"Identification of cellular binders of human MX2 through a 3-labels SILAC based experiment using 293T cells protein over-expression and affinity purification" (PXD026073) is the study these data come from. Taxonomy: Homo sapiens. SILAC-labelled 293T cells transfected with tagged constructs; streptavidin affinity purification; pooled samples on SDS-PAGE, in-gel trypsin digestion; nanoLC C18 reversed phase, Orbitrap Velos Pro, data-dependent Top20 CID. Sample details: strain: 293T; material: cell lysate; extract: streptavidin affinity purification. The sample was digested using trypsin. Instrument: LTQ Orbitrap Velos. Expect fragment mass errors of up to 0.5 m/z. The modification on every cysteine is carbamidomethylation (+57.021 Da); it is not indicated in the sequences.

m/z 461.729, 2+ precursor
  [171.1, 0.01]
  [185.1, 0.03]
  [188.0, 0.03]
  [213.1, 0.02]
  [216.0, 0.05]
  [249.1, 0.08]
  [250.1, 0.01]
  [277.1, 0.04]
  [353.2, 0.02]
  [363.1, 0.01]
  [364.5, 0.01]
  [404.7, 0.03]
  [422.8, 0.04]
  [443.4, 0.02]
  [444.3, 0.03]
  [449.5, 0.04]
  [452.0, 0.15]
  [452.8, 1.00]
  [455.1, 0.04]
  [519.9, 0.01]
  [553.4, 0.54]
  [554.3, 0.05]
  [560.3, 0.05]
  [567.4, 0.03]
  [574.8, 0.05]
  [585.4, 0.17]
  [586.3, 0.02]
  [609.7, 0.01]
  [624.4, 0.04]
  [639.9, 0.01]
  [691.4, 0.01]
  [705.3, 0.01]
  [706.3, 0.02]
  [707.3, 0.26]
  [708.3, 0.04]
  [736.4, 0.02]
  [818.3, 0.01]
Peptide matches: {"NTFNFGSK(+8)": "fairly confident, 95%"}
Mods: a heavy SILAC label on K8
Elemental formula: C35[13C]6H59N9[15N]2O13
Calculated mass: 921.4436 Da
Matched intensity: 50%
Protein: E3 SUMO-protein ligase RanBP2 (RANBP2, P49792)
Residues: 1097-1104
Organism: Homo sapiens
Measured neutral mass: 921.443 Da
Order taken from the database: N4-F5, G6-K8
Annotated peaks: 560.3 (y5+) | 707.3 (y6+) | 404.7 (y7++) | 216.0 (b2+) | 624.4 (b5+) | 188.0 (a2+) | 452.8 (precursor-H2O++) | 708.3 (y6+ 13C)